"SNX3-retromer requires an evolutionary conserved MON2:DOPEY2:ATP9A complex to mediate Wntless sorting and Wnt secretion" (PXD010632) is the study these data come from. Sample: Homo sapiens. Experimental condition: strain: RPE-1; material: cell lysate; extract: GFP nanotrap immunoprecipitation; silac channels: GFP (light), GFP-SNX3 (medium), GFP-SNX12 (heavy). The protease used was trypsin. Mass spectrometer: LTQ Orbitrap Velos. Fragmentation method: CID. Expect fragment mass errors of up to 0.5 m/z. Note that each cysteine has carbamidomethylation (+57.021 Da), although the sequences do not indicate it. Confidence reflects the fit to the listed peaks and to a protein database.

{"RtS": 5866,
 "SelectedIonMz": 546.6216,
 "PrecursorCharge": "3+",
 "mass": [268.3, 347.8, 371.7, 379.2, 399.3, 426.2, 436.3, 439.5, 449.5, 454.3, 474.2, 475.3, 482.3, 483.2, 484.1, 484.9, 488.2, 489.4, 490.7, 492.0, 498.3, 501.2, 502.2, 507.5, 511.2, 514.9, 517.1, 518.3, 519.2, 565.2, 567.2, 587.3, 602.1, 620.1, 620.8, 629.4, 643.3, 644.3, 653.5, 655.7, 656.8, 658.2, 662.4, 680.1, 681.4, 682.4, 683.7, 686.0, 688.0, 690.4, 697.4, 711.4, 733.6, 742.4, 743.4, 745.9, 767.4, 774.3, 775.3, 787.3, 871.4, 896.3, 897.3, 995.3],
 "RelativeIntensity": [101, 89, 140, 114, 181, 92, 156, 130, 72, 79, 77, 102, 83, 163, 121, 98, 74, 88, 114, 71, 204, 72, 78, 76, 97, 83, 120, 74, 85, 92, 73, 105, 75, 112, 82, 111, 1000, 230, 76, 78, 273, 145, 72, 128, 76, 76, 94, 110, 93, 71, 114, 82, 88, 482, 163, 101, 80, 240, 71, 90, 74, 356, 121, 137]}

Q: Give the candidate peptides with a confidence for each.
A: GK[Label:13C(6)15N(2)]IEEDSEVLMMIK[Label:13C(6)15N(2)]
Estimated confidence: almost certain, 99%

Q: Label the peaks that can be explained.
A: 268.3 [y2], 371.7 [y6++], 399.3 [y3], 436.3 [b4 or y7++], 498.3 [b9++], 565.2 [b5], 620.1 [b11++], 643.3 [y5], 644.3 [y5 iso1], 680.1 [b6], 686.0 [b12++], 742.4 [y6 or b13++], 767.4 [b7], 871.4 [y7], 896.3 [b8], 897.3 [b8 iso1], 995.3 [b9]